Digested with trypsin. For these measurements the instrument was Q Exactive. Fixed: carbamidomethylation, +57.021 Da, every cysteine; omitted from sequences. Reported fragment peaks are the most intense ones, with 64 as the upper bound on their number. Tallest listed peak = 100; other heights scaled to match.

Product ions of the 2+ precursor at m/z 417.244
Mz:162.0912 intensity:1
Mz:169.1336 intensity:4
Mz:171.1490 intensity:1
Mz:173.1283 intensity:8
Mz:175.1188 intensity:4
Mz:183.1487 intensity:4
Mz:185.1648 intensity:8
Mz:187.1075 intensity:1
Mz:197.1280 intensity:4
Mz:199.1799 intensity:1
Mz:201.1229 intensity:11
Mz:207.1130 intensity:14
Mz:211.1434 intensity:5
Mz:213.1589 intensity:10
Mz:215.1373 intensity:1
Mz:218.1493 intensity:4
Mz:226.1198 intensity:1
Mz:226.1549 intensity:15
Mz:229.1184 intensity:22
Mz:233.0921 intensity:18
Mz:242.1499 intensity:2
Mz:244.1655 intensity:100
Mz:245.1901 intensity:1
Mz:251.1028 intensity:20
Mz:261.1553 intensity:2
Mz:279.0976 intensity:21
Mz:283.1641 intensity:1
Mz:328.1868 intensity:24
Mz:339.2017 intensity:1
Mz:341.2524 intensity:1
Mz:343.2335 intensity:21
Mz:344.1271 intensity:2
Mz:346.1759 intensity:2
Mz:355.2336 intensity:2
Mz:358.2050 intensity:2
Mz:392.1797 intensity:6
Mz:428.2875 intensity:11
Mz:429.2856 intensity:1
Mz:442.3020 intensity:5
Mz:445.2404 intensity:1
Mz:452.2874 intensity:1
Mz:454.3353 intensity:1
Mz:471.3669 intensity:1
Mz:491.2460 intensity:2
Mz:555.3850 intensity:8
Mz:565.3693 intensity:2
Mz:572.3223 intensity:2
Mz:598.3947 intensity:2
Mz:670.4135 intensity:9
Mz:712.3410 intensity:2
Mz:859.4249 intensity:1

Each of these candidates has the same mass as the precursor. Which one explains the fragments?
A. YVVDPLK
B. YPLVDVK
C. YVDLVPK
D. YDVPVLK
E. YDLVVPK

Chosen: E (YDLVVPK).

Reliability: 0.98
Fragment ions:
244.1655 → y2
328.1868 → int. DLV
229.1184 → int. DL
279.0976 → b2
343.2335 → y3
251.1028 → a2
226.1549 → y2-18
201.1229 → int. DL-28
213.1589 → int. LV
670.4135 → y6
185.1648 → int. LV-28
555.3850 → y5
392.1797 → b3
442.3020 → y4
169.1336 → int. VP-28
197.1280 → int. VP
491.2460 → b4